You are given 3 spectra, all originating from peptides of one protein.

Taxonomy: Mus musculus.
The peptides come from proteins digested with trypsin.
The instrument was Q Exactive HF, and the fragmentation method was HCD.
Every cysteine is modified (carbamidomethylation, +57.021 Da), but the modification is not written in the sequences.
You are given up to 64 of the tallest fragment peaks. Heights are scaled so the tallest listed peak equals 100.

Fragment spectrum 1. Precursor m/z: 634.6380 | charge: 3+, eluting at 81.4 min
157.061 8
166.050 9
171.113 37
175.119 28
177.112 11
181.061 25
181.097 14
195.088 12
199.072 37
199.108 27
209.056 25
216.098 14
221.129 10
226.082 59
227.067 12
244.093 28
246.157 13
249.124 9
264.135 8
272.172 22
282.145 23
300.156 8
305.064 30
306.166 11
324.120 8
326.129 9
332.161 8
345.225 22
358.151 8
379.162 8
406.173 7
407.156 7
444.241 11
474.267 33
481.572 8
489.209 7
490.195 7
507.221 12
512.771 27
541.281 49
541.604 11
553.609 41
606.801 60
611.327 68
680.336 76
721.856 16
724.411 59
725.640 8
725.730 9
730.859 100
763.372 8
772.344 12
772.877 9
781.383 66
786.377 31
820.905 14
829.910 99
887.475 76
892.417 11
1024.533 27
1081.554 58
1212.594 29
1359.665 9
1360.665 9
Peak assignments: 175.12 = y1 +R, 246.16 = y2 +A, 345.23 = y3 +V, 474.27 = y4 +E, 611.33 = y5 +H, 306.17 = y5²⁺, 724.41 = y6 +L, 887.48 = y7 +Y, 444.24 = y7²⁺, 1024.53 = y8 +H, 512.77 = y8²⁺, 1081.55 = y9 +G, 541.28 = y9²⁺, 1212.59 = y10 +M, 606.80 = y10²⁺, 1359.67 = y11 +F, 680.34 = y11²⁺, 730.86 = y12²⁺ +T, 781.38 = y13²⁺ +T, 829.91 = y14²⁺ +P, 553.61 = y14³⁺, 244.09 = b2 +EN, 721.86 = y12-H2O²⁺, 772.88 = y13-NH3²⁺, 820.91 = y14-H2O²⁺, 226.08 = b2-H2O, 227.07 = b2-NH3, 324.12 = b3-NH3, 216.10 = a2, 171.11 = internal VA, 181.10 = internal PT-H2O, 195.09 = internal GH, 199.11 = internal PT, 221.13 = internal TF-CO, 249.12 = internal TF, 282.15 = internal PTT-H2O, 300.16 = internal PTT, 326.13 = internal MGH, 358.15 = internal GHY, 1360.67 = y11+i
Top hit: ENPTTFMGHYLHEVAR (confident)

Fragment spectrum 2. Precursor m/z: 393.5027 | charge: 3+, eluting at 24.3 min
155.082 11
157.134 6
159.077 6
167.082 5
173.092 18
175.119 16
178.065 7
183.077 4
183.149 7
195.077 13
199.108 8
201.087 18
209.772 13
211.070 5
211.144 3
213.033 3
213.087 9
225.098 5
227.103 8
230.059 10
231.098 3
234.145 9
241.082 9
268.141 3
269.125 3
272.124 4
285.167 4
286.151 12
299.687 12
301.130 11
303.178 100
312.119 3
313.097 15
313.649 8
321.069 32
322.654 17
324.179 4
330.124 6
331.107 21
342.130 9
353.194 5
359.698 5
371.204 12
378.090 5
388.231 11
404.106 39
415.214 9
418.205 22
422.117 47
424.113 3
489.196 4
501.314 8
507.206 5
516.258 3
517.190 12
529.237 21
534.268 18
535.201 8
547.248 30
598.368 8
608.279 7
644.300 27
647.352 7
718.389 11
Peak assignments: 175.12 = y1 +R, 303.18 = y2 +Q, 418.21 = y3 +D, 547.25 = y4 +E, 644.30 = y5 +P, 322.65 = y5²⁺, 321.07 = b2 +CC, 422.12 = b3 +T, 535.20 = b4 +L, 285.17 = y2-H2O, 286.15 = y2-NH3, 529.24 = y4-H2O, 313.65 = y5-H2O²⁺, 404.11 = b3-H2O, 517.19 = b4-H2O, 507.21 = a4, 183.15 = internal LP-CO, 199.11 = internal PE-CO, 211.14 = internal LP, 227.10 = internal PE, 342.13 = internal PED
Top hit: CCTLPEDQR (confident)
Likely also present: EEAEALYHSK, charge 3, m/z 392.86; its peaks: 234.15 = y2, 371.20 = y3, 534.27 = y4, 647.35 = y5, 718.39 = y6

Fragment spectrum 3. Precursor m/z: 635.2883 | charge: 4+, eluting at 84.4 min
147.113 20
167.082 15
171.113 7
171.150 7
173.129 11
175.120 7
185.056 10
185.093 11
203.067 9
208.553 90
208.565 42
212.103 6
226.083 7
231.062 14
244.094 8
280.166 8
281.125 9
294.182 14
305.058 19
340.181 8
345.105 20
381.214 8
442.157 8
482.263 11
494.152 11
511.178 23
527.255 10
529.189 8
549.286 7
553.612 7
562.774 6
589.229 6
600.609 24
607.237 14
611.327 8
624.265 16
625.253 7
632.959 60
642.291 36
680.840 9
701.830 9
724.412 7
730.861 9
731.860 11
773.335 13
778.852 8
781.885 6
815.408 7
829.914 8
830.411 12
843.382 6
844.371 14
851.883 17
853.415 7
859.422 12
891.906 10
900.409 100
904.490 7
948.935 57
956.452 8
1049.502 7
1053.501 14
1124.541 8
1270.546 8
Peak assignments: 147.11 = y1 +K, 294.18 = y2 +F, 381.21 = y3 +S, 482.26 = y4 +T, 642.29 = y5 +C, 773.34 = y6 +M, 844.37 = y7 +A, 1270.55 = y11, 851.88 = y14²⁺ +FER, 900.41 = y15²⁺ +P, 600.61 = y15³⁺, 632.96 = y16³⁺ +P, 231.06 = b2 +DD, 345.11 = b3 +N, 442.16 = b4 +P, 529.19 = b5 +S, 948.94 = b17²⁺, 511.18 = b5-H2O, 624.27 = b6-H2O, 625.25 = b6-NH3, 203.07 = a2, 167.08 = internal PS-H2O, 185.09 = internal PS, 212.10 = internal NP
Top hit: DDNPSLPPFERPEAEAMCTSFK (confident)

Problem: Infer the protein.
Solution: Albumin (Alb, P07724).

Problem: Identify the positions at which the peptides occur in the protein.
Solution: DDNPSLPPFERPEAEAMCTSFK (131-152), ENPTTFMGHYLHEVAR (153-168), CCTLPEDQR (461-469).

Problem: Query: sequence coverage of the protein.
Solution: 47 out of 608 residues (8%).